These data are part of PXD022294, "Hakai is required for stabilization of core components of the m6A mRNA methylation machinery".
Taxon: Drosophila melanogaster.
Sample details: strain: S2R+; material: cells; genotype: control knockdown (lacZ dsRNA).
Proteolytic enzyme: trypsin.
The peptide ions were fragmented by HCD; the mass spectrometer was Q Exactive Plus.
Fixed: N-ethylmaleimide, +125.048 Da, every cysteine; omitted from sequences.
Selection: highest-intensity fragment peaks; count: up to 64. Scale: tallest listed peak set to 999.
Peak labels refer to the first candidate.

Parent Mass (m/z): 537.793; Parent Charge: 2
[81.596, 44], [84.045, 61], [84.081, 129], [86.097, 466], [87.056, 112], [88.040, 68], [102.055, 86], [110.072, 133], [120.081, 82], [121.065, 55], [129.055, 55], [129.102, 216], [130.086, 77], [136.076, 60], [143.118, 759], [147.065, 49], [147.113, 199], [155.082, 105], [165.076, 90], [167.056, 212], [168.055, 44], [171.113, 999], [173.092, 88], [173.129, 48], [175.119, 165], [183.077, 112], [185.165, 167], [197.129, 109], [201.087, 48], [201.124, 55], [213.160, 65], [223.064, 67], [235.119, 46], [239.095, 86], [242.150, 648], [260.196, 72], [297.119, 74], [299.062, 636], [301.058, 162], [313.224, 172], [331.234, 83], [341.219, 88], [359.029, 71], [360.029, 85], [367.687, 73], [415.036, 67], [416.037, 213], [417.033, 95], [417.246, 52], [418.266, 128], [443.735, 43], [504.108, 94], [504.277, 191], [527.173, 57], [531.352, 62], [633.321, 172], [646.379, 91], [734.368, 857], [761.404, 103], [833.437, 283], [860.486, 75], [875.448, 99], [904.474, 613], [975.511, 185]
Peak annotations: 175.119 = y1; 417.246 = y3; 504.277 = y4; 633.321 = y5; 734.368 = y6; 367.687 = y6²⁺; 833.437 = y7; 904.474 = y8; 975.511 = y9; 171.113 = b2; 242.150 = b3; 341.219 = b4; 443.735 = y8-H2O²⁺; 143.118 = a2; 313.224 = a4; 173.129 = int. VT-CO; 201.124 = int. VT; 84.045 = imm(E-H2O); 86.097 = imm(L/I); 102.055 = imm(E)
Best hit: VAAVTESLER
Certainty: firm, 99%
Chemical formula: C45H79N13O17 | Theoretical neutral mass: 1073.5717 Da | Share of listed intensity explained: 56% | Backbone bonds with an ion: 8 of 9 | Observed mass: 1073.571 Da